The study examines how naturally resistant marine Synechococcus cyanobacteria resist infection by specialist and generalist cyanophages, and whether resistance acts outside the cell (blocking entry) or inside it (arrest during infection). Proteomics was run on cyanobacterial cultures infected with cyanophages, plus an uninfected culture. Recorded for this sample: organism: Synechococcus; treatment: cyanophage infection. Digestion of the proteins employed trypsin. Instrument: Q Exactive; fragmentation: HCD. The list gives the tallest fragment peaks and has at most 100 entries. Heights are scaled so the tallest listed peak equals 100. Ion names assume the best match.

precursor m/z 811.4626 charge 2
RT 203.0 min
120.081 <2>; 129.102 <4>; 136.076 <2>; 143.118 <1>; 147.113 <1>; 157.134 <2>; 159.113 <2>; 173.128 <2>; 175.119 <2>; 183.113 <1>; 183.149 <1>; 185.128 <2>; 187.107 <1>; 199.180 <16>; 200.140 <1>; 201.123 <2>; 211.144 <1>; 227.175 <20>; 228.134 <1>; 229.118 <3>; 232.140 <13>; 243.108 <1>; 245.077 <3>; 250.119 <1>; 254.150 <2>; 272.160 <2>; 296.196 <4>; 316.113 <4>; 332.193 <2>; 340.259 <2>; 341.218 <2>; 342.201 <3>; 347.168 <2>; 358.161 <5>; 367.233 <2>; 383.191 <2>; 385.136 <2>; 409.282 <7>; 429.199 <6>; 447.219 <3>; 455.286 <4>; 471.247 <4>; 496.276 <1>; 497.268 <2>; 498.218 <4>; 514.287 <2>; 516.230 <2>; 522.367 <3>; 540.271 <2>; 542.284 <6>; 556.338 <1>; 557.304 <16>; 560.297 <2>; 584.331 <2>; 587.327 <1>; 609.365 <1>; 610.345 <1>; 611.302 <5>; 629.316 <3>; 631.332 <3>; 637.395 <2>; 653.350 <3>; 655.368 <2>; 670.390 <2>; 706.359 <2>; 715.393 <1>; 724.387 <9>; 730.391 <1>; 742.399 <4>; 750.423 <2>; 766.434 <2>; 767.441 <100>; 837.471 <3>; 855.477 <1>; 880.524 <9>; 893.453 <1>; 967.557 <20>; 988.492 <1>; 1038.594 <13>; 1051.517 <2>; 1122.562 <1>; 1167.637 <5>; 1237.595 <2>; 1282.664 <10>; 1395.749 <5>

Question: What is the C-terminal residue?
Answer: R (arginine).

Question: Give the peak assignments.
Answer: 175.119 is y1, 232.140 is y2, 347.168 is y3, 557.304 is y5, 670.390 is y6, 767.441 is y7, 880.524 is y8, 967.557 is y9, 1038.594 is y10, 1167.637 is y11, 1282.664 is y12, 1395.749 is y13, 227.175 is b2, 340.259 is b3, 455.286 is b4, 584.331 is b5, 655.368 is b6, 742.399 is b7, 855.477 is b8, 724.387 is b7-H2O, 837.471 is b8-H2O, 199.180 is a2, 556.338 is a5, 173.128 is internal SI-CO, 183.113 is internal SI-H2O, 183.149 is internal IP-CO, 201.123 is internal SI, 211.144 is internal IP, 229.118 is internal LD, 245.077 is internal DE, 254.150 is internal ASI-H2O, 272.160 is internal ASI, 316.113 is internal DEA, 342.201 is internal LLD, 358.161 is internal LDE, 383.191 is internal PLDG, 429.199 is internal LDEA, 471.247 is internal LLDE

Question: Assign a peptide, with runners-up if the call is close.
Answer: LLLDEASIPLPLDGR (near certain, 99%)